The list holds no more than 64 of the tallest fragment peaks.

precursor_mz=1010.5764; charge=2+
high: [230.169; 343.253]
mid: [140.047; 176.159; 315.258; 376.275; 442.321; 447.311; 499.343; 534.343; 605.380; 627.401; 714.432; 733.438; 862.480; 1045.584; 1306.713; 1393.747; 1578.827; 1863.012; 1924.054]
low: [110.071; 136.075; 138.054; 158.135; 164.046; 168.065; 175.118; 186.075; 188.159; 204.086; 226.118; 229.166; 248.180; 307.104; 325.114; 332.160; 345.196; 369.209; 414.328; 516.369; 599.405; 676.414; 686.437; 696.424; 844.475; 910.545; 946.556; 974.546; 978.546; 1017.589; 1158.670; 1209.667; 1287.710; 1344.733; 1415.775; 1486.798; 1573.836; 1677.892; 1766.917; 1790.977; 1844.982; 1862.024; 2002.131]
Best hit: [TMT6plex]-LVGQSPYAIEGAASAK[TMT6plex] (prob. 0.99)
Modified residues: a TMT 6/10/11-plex tag on the N-terminus and a TMT 6/10/11-plex tag on K16 | Formula: C85[13C]8H152N20[15N]2O27 | Calculated mass: 2019.1406 Da | Mass error: -1.2 ppm | Intensity explained: 72% | Bond coverage: 15 of 15 | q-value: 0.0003 | Source protein: Uncharacterized protein (NEMVEDRAFT_v1g246058, A7SLN3) | Protein positions: 313-328 | Species: Nematostella vectensis | Observed mass: 2019.138 Da
Ions assigned:
ion	m/z
tag ion	230.169
b1	343.253
b5	714.432
y11	1306.713
y1	376.275
b4	627.401
b2	442.321
y6	733.438
y7	862.480
y3	534.343
a1	315.258
b8	1045.584
y12	1393.747
y14	1578.827
y4	605.380
y2	447.311
b3	499.343
b7	974.546
b9	1158.670
a4	599.405
b10	1287.710
a5	686.437
y15	1677.892
b12	1415.775
a2	414.328
immonium Y	136.075
b13	1486.798
y5	676.414
b11	1344.733
a8	1017.589
internal-PYA	332.160
b5-18	696.424
a7	946.556
y7-18	844.475
y10	1209.667
b14	1573.836

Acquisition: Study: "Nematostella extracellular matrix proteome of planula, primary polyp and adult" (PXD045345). The sample originates from Nematostella vectensis. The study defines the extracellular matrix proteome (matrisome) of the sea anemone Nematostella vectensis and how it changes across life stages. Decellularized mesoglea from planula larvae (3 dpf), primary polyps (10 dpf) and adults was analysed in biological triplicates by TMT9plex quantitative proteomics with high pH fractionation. Recorded for this sample: material: decellularized mesoglea (extracellular matrix). The peptides result from digestion with trypsin. Instrument = Q Exactive.